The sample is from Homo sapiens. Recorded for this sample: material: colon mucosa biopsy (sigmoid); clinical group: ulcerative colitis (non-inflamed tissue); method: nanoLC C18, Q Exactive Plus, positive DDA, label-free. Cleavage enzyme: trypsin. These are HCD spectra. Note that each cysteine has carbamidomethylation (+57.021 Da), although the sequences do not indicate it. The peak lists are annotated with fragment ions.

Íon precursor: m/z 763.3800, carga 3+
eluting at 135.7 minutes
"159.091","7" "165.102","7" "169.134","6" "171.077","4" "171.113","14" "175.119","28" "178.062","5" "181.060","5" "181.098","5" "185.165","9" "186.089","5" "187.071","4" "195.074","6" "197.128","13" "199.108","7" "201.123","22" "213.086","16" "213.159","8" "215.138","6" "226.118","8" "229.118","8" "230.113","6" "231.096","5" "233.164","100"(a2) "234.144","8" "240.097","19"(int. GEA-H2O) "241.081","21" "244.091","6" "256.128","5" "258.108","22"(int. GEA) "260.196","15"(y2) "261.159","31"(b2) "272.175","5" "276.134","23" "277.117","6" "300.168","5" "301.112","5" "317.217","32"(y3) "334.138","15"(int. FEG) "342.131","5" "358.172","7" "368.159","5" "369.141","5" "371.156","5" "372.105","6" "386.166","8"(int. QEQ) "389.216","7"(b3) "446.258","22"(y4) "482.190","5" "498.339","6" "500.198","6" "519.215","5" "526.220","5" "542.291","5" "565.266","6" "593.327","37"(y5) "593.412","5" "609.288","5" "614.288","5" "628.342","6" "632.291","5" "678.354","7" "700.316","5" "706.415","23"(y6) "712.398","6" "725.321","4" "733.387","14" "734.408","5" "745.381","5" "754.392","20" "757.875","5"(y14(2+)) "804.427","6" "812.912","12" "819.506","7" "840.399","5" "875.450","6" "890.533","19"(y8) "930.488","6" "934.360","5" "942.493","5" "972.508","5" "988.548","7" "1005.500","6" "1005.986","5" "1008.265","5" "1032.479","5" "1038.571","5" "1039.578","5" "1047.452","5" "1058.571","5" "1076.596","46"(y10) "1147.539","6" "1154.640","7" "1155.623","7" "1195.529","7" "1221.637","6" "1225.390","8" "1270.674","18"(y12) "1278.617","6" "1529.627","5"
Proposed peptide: LFQEQQN(deam)EGHGEALLFEGIK, 0.60; else LFQEQQNEGHGEALLFEGIK via the M+1 peak, 0.20; else LFQEQQ(deam)NEGHGEALLFEGIK, 0.10; else LFQEQ(deam)QNEGHGEALLFEGIK, 0.10
Taxon: Homo sapiens